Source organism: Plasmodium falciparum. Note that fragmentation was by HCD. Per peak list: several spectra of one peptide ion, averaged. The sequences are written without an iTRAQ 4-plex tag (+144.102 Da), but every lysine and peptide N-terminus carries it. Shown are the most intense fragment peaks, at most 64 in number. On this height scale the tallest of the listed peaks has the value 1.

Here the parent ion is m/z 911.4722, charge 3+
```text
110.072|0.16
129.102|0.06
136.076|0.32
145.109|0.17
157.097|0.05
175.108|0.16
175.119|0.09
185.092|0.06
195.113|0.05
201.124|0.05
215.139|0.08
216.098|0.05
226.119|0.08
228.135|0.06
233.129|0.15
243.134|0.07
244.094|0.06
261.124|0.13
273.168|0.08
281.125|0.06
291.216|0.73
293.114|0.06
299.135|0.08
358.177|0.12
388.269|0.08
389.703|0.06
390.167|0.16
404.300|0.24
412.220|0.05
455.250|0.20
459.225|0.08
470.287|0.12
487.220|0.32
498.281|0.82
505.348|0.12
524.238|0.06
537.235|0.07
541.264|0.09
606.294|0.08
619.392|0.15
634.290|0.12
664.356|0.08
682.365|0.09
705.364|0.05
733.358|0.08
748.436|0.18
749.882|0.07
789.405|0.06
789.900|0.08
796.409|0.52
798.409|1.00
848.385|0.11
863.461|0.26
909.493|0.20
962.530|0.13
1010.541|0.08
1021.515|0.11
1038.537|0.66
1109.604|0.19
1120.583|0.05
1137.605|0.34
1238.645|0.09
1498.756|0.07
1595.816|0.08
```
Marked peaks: Y immonium 136.076, whole tag 145.109, int. PS-CO 157.097, int. PS 185.092, int. PP 195.113, int. TI 215.139, int. NT 216.098, int. GPA 226.119, int. NL 228.135, int. PY-CO 233.129, int. LE 243.134, int. EN 244.094, int. PY 261.124, b_1 273.168, int. PSN-H2O 281.125, y_1 291.216, int. YE 293.114, int. PSN 299.135, int. PPY 358.177, int. PYE 390.167, y_2 404.300, int. PSNL 412.220, a_4 470.287, int. PPYE 487.220, b_4 498.281, y_3 505.348, int. PYEF 537.235, int. PSNLE 541.264, y_4 619.392, int. PPYEF 634.290, b_6-H2O 664.356, b_6 682.365, int. PPYEFV 733.358, y_5 748.436, y_11++ 749.882, y_12-H2O++ 789.405, y_12-NH3++ 789.900, b_7 796.409, y_12++ 798.409, y_6 863.461, b_8 909.493, y_7 962.530, a_9 1010.541, b_9-NH3 1021.515, b_9 1038.537, y_8 1109.604, b_10-NH3 1120.583, b_10 1137.605, y_9 1238.645, y_11 1498.756, y_12 1595.816
Rank 1: QGPAPSNLEVPPYEFVDENTIK
Assignment confidence: confident
Modifications: only the fixed ones
Explained intensity: 88%
Backbone bonds with an ion: 17 of 21